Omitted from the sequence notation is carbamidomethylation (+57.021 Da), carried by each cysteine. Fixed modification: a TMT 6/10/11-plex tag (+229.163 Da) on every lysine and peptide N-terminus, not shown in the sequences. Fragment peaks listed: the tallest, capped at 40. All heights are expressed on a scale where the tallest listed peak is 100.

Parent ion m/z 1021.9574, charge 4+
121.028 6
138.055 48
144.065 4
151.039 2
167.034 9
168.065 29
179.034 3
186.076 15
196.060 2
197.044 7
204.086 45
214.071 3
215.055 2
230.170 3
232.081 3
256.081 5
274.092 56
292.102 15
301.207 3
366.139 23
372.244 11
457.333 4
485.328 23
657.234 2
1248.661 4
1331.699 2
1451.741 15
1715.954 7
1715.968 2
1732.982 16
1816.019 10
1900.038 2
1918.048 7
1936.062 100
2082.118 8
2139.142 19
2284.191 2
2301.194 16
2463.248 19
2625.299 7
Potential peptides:
  AAIPSALDTN(+2350.83)SSK as its M+1 isotope	0.90
PTMs: an N-glycan of composition HexNAc4Hex5Fuc1NeuAc2 on N10 | Molecular formula: C159[13C]8H277N23[15N]2O90 | Intensity explained: 84% | Bond coverage: 3 of 12 | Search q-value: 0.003 | Organism: Homo sapiens | Order taken from the database: P4-K13
Labelled peaks: y10 1248.661, b1 301.207, b2 372.244, b3 485.328, a3 457.333, HexNAc fragment 138.055, HexNAc fragment 144.065, HexNAc-2H2O 168.065, HexNAc-H2O 186.076, HexNAc 204.086, NeuAc-H2O 274.092, NeuAc 292.102, HexHexNAc 366.139, HexHexNAcNeuAc 657.234, Y0 1732.982, Y1 1936.062, Y1+Fuc 2082.118, Y2 2139.142, Y3 2301.194, Y4 2463.248, Y5 2625.299, intact tag 230.170

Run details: The sample was obtained from Homo sapiens. Recorded for this sample: strain: hiPSC-derived retinal pigment epithelium (from IMR-90 fibroblast iPSCs); material: cells. Peptides were generated by digestion with trypsin. Which instrument? Q Exactive. Processing: isotope clusters collapsed and converted to charge 1; other peaks left as measured.